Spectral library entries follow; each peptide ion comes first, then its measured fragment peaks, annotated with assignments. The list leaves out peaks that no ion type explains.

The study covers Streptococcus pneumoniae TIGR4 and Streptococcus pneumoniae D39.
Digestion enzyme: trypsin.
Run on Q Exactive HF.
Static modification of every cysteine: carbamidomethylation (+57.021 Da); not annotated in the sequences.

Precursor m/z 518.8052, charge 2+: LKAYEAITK
84.080	75	Imm-K-NH3
86.097	28	Imm-L/I
101.108	3	Imm-K
129.101	100	y1-H2O
136.077	8	Imm-Y
147.112	21	y1
242.189	5	b2
248.159	8	y2
361.244	4	y3
432.283	8	y4
795.432	7	y7
Confidence: almost certain

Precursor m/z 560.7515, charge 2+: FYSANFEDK
84.081	8	Imm-K-NH3
87.056	7	Imm-N
102.055	5	Imm-E
120.081	100	Imm-F
129.102	11	y1-H2O
130.086	6	y1-NH3
136.076	81	Imm-Y
147.113	11	y1
159.076	5	internal SA
262.138	13	y2
273.120	10	internal SAN
283.144	49	a2
373.173	8	y3-H2O
391.179	8	y3
538.247	11	y4
652.294	5	y5
810.360	17	y7
Confidence: almost certain